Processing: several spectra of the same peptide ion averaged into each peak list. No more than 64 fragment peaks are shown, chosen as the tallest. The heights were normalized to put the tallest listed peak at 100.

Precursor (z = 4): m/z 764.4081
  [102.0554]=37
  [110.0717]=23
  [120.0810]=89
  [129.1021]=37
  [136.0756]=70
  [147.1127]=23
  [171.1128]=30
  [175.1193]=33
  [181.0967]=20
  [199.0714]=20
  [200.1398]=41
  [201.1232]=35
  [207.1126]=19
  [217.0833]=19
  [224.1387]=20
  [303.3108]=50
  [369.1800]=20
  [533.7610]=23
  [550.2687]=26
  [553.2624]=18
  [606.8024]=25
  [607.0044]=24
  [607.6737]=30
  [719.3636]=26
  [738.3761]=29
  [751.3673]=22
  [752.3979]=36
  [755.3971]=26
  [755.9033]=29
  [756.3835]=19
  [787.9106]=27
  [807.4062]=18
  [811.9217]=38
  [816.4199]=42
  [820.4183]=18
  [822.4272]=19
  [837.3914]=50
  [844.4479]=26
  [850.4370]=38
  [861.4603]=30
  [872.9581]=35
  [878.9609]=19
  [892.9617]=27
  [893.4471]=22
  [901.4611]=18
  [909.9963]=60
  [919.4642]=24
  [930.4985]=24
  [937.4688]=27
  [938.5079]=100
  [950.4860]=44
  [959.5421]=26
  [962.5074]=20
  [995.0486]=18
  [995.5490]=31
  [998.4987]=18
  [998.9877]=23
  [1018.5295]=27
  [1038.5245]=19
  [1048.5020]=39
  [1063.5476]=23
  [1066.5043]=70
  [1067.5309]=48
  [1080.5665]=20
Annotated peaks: 938.5079 -> y(17)(2+); 1066.5043 -> b(10); 909.9963 -> y(16)(2+); 1048.5020 -> b(10)-H2O; 850.4370 -> b(8); 102.0554 -> immonium E; 201.1232 -> b(2); 995.5490 -> y(18)(2+) isotope; 861.4603 -> y(15)(2+); 937.4688 -> b(9); 607.0044 -> y(16)(3+); 919.4642 -> b(9)-H2O; 110.0717 -> immonium H; 533.7610 -> b(10)(2+); 751.3673 -> b(15)-NH3(2+); 369.1800 -> b(7)(2+); 1038.5245 -> b(20)(2+); 995.0486 -> y(18)(2+)
Interpretation: ISHGQVDLSELGPNADELLSKVEHIQIL
How sure: 0.90
Other possibilities: n/a
Mods: none
Intensity explained: 32%
Organism: Escherichia coli

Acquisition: The sample was sourced from Escherichia coli. Fragmentation = HCD.